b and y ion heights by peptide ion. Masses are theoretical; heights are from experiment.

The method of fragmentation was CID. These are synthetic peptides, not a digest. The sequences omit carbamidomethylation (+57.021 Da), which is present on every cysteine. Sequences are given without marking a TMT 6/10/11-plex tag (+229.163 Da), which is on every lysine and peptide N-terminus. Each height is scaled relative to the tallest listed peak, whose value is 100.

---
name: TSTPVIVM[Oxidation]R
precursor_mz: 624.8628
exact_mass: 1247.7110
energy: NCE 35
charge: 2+
mz_values: [175.119, 322.154, 331.218, 418.250, 421.223, 519.298, 534.307, 633.375, 715.419, 730.428, 828.503, 831.476, 918.508, 927.571, 1074.607]
intensity_values: [5.1, 3.4, 27.1, 33.9, 6.8, 66.1, 8.5, 3.4, 71.2, 57.6, 100.0, 28.8, 54.2, 78.0, 42.4]
assignment: ["y1", "y2", "b1", "b2", "y3", "b3", "y4", "y5", "b5", "y6", "b6", "y7", "y8", "b7", "b8"]

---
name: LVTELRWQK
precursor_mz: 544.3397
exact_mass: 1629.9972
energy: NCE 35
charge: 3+
mz_values: [252.671, 343.254, 345.710, 376.276, 442.323, 471.303, 480.303, 504.334, 595.348, 628.372, 644.882, 672.413, 690.414, 785.497]
intensity_values: [2.0, 5.0, 2.0, 8.0, 6.0, 8.0, 100.0, 7.0, 5.0, 5.0, 13.0, 50.0, 12.0, 3.0]
assignment: ["y2++", "b1", "y3++", "y1", "b2", "b6++", "y5++", "y2", "y7++", "b8++", "y8++", "b4", "y3", "b5"]

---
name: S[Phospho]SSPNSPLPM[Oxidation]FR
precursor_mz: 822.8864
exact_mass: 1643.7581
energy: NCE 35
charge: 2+
mz_values: [322.187, 397.169, 469.223, 484.201, 489.247, 566.276, 571.233, 581.290, 624.806, 668.285, 679.360, 776.412, 782.328, 863.444, 869.360, 966.413, 977.487, 1074.540, 1079.497, 1161.572, 1248.604, 1323.585, 1470.654]
intensity_values: [3.0, 12.0, 1.0, 5.0, 2.0, 36.0, 13.0, 1.0, 12.0, 6.0, 4.0, 32.0, 100.0, 15.0, 4.0, 3.0, 7.0, 60.0, 39.0, 15.0, 20.0, 3.0, 8.0]
assignment: ["y2", "b1", "y3", "b2", "y8++", "y4", "b3", "y10++", "y11++", "b4", "y5", "y6", "b5", "y7", "b6", "b7", "y8", "y9", "b8", "y10", "y11", "b10", "b11"]